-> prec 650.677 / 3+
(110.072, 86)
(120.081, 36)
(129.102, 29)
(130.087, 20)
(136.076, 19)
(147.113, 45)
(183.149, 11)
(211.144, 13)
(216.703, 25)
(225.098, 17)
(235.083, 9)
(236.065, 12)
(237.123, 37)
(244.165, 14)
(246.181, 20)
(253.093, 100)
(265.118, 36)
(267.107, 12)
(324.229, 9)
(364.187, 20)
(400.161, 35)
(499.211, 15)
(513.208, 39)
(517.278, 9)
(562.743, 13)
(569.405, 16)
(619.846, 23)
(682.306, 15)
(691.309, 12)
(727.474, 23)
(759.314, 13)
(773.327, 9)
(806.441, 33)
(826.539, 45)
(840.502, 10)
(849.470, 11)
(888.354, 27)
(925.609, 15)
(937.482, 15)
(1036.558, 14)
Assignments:
| m/z | ion |
|---|---|
| 147.113 | y1 |
| 246.181 | y2 |
| 569.405 | y5 |
| 727.474 | y7 |
| 826.539 | y8 |
| 925.609 | y9 |
| 849.470 | y15^2 |
| 253.093 | b2 |
| 400.161 | b3 |
| 759.314 | b6 |
| 888.354 | b7 |
| 513.208 | b8^2 |
| 562.743 | b9^2 |
| 691.309 | b12^2 |
| 129.102 | y1-H2O |
| 130.087 | y1-NH3 |
| 235.083 | b2-H2O |
| 682.306 | b12-H2O^2 |
| 225.098 | a2 |
| 183.149 | internal PL-CO |
| 211.144 | internal PL |
| 267.107 | internal EH |
| 324.229 | internal PLL |
| 110.072 | immonium H |
| 120.081 | immonium F |
Ranked matches:
1) DHFLMDEHVVGTPLLVK, 99%
Modified residues: none
Elemental formula: C89H140N22O25S
Calculated monoisotopic mass: 1949.0081 Da
Share of listed intensity explained: 70%
Backbone bonds with an ion: 10 of 16
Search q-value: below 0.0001
Protein: Semaphorin-4A (Sema4a, Q62178)
Location: 394-410
Precursor neutral mass: 1949.009 Da
Residues the ladder does not order: D1-H2, L4-D6, G11-T12, P13-L15

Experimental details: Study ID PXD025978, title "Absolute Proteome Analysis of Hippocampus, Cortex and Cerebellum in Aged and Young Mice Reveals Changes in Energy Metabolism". Taxon: Mus musculus. Experimental condition: strain: C57BL/10J; extract: SDS lysate, MED FASP LysC and trypsin digest. Enzyme: trypsin. How were the spectra acquired? On Q Exactive HF, using HCD.